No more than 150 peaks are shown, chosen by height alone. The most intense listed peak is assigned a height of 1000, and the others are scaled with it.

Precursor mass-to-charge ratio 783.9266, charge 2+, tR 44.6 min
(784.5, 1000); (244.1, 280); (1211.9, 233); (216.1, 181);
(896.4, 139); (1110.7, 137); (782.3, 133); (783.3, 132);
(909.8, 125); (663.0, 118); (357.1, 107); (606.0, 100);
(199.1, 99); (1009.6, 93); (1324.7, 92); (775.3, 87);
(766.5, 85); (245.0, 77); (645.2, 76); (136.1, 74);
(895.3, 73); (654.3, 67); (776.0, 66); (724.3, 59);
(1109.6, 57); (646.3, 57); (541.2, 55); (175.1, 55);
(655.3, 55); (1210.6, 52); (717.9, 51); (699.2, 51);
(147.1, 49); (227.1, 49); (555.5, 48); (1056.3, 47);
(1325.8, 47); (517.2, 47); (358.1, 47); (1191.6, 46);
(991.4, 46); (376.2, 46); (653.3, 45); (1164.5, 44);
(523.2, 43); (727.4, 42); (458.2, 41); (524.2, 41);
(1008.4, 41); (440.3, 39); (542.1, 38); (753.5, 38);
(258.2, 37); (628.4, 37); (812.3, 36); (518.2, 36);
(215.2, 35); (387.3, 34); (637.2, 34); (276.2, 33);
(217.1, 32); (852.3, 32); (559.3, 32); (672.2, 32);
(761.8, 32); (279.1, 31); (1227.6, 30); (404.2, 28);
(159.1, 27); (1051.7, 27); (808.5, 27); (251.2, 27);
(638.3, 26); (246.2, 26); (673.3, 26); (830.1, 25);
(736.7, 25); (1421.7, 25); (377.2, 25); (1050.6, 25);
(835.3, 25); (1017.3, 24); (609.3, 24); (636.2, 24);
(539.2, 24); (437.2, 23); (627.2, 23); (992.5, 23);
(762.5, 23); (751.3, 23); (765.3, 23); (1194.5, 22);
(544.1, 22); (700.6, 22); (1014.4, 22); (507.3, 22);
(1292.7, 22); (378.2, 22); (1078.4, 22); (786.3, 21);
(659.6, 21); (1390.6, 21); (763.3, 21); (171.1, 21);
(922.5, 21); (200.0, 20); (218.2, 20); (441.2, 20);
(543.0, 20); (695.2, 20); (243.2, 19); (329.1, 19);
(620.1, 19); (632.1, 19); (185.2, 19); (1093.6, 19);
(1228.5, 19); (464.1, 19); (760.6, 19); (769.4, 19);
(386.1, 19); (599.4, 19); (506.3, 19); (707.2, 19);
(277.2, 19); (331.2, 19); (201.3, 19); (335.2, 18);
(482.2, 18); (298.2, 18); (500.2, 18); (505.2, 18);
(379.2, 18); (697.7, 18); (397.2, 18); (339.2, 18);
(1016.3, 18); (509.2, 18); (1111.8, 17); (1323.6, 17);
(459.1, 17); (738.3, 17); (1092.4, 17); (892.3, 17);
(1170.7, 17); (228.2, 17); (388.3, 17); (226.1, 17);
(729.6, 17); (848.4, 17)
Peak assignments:
y1	147.1
y2	276.2
y3	404.2
y4	517.2
y5	645.2
y7	895.3
y8	1008.4
y9	1109.6
y9++	555.5
y10	1210.6
y10++	606.0
y11	1323.6
b2	244.1
b3	357.1
b4	458.2
b5	559.3
b6	672.2
b8	922.5
b9	1050.6
y2-H2O	258.2
y3-H2O	386.1
y4-NH3	500.2
y5-H2O	627.2
y6-NH3	765.3
b2-H2O	226.1
b3-H2O	339.2
b4-H2O	440.3
b5-H2O	541.2
b6-H2O	654.3
a2	216.1
a3	329.1
p-H2O++	775.3
b4 isotope	459.1
Top candidate: (+57.02)-GELTTLIHQLQEK
Conf.: fairly high
Formula: C68H115N19O23
Matched intensity: 25%
Bonds covered: 10 of 12
From protein: Kinectin (KTN1, Q86UP2)
Species: Homo sapiens

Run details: The study's record names Homo sapiens and Human coronavirus OC43. Digested with trypsin. Instrument used: Orbitrap Fusion Lumos. Fragmentation used: HCD. Fragment m/z values are accurate only to about 0.5.